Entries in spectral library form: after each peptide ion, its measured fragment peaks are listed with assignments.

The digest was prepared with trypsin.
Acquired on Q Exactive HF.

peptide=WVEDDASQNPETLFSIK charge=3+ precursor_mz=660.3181
136.076	100	?
147.112	49	y1
159.076	13	?
159.092	54	imm. W
169.133	16	?
170.060	15	?
173.129	25	?
175.119	32	?
183.113	14	?
183.149	8	?
185.164	19	?
186.126	17	?
187.070	9	?
187.087	13	?
187.107	8	?
187.143	26	?
199.107	24	?
199.180	16	?
201.123	55	?
204.134	8	?
211.143	16	?
212.102	8	?
213.086	8	?
213.160	8	?
214.117	17	?
215.138	25	?
216.098	18	?
217.135	8	?
227.101	32	?
227.175	14	?
229.120	36	?
233.164	8	?
235.108	18	?
241.134	30	?
243.133	8	?
249.159	13	?
258.161	55	a2
260.196	19	y2
269.128	12	?
283.144	42	?
286.153	20	b2
313.112	8	?
320.164	8	?
328.149	13	PET internal
342.091	8	EDD-H2O internal
347.227	23	y3
360.104	8	EDD internal
457.215	8	?
467.764	25	y8 2+
494.302	24	?
515.208	8	?
556.827	18	?
645.249	18	b5
708.422	21	y6
720.432	29	?
769.950	18	?
776.413	8	?
791.471	17	?
837.467	19	y7
877.993	36	?
894.501	14	?
934.522	62	y8
976.534	14	?
977.549	24	?
P(correct): 99%